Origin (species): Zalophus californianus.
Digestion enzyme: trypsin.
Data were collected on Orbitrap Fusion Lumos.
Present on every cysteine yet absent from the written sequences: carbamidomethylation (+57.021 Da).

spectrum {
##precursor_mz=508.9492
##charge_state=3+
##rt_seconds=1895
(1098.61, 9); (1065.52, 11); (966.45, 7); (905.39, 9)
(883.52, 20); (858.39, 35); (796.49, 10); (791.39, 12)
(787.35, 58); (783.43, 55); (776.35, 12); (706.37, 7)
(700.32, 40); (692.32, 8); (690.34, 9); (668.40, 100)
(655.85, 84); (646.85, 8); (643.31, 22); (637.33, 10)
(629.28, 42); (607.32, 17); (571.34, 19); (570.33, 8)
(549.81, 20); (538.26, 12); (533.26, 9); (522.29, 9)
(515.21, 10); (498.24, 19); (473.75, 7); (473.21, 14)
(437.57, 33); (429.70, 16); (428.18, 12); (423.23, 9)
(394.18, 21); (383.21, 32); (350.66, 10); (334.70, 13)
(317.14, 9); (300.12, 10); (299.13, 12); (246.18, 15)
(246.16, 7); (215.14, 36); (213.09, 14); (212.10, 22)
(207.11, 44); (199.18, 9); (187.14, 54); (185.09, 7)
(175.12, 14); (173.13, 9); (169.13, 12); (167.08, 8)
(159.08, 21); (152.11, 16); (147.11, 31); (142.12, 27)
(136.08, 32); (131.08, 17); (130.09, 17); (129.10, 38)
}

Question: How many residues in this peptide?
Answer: Its length is 14 residues.

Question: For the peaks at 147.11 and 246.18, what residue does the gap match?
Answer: Measured gap 99.07 versus residue mass 99.07: a match to valine (V).

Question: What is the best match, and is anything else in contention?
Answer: LTPDSQSKPPEVVK (99%)

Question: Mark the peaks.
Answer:
  129.10 y1-H2O
  130.09 y1-NH3
  147.11 y1
  173.13 y3²⁺
  187.14 a2
  215.14 b2
  246.18 y2
  300.12 internal-PDS
  334.70 y6²⁺
  428.18 internal-PDSQ
  437.57 y12³⁺
  515.21 internal-PDSQS
  522.29 internal-PPEVV
  549.81 y10²⁺
  571.34 y5
  607.32 y11²⁺
  643.31 internal-PDSQSK
  646.85 y12-H2O²⁺
  655.85 y12²⁺
  668.40 y6
  706.37 y13²⁺
  796.49 y7
  883.52 y8
  1098.61 y10